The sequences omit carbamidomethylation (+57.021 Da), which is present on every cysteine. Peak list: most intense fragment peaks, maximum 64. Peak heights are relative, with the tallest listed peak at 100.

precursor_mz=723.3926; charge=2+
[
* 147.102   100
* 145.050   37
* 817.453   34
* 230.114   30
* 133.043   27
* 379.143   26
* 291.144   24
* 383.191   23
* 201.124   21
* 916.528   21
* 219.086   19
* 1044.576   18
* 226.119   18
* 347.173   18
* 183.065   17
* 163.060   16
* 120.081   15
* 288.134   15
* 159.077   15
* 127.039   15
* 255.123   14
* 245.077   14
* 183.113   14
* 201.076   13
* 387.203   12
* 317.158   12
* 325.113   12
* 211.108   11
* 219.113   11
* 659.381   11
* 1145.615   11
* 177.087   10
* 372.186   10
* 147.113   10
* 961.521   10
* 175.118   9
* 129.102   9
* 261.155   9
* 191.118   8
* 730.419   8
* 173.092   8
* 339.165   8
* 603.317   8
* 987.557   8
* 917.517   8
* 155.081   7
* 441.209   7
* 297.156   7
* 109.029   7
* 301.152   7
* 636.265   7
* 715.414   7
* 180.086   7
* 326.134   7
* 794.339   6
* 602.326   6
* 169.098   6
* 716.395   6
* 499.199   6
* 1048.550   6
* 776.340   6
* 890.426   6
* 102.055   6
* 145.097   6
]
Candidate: SAAATGAVSAGAATLAR
ID confidence: secure
Molecular formula: C59H104N20O22
Monoisotopic mass: 1444.7634 Da
Error: +5.0 ppm
Cleavages seen: 10 of 16
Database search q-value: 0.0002
Species: Chlamydomonas reinhardtii
Stretches of unproven order: S1-A2, G11-A16
Ion assignments: 817.453 = y9, 230.114 = b3, 916.528 = y10, 1044.576 = y12, 159.077 = b2, 659.381 = y7, 1145.615 = y13, 175.118 = y1, 730.419 = y8, 987.557 = y11, 441.209 = b6-H2O, 301.152 = b4

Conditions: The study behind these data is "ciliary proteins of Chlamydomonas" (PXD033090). The sample analysed here came from Chlamydomonas reinhardtii. Sample details: strain: 21gr (CC-1690, mt+); genotype: wild type; material: cilia. Peptides were produced with trypsin as the protease. MS/MS on Q Exactive HF, fragmentation by HCD.